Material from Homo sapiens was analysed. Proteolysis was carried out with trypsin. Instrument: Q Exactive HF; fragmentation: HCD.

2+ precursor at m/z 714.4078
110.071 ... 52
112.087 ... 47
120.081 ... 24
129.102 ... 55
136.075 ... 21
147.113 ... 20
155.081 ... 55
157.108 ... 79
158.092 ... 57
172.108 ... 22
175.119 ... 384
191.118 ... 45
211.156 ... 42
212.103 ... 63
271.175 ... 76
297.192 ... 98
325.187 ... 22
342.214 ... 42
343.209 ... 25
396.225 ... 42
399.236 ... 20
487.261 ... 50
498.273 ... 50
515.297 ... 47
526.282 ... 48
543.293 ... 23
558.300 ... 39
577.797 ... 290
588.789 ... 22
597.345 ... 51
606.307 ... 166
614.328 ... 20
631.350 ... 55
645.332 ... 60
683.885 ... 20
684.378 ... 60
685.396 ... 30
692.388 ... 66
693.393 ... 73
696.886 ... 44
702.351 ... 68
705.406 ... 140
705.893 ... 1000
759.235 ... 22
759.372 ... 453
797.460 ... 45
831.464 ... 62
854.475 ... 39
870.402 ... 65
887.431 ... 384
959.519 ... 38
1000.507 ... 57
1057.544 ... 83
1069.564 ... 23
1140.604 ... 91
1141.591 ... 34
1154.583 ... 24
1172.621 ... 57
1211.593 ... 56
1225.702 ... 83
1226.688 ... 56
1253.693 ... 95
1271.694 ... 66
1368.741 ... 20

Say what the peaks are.
  112.087 immonium R-NH3
  157.108 y1-H2O
  158.092 y1-NH3
  175.119 y1
  271.175 y2-NH3
  342.214 y3-NH3
  399.236 b8++
  498.273 b11-NH3++
  526.282 b12-H2O++
  597.345 b6
  614.328 y7-NH3
  631.350 y7
  684.378 b7
  705.406 p-H2O++
  705.893 p-NH3++
  797.460 b8
  831.464 y9
  854.475 b9
  959.519 y10
  1069.564 b12
  1140.604 b13
  1172.621 y13
  1225.702 a14
  1253.693 b14
  1271.694 y14

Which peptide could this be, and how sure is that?
RVGGVQSLGGTGALR
Confidence in the match: 99%
Could also be: n/a
Likely co-fragmented peptide: AFGPGLQGGSAGSPAR (2+), giving y3 343.209, y5 487.261, b6 543.293, y6 558.300, y7 645.332, y8 702.351, y9 759.372, y10 887.431, y11 1000.507, y13 1154.583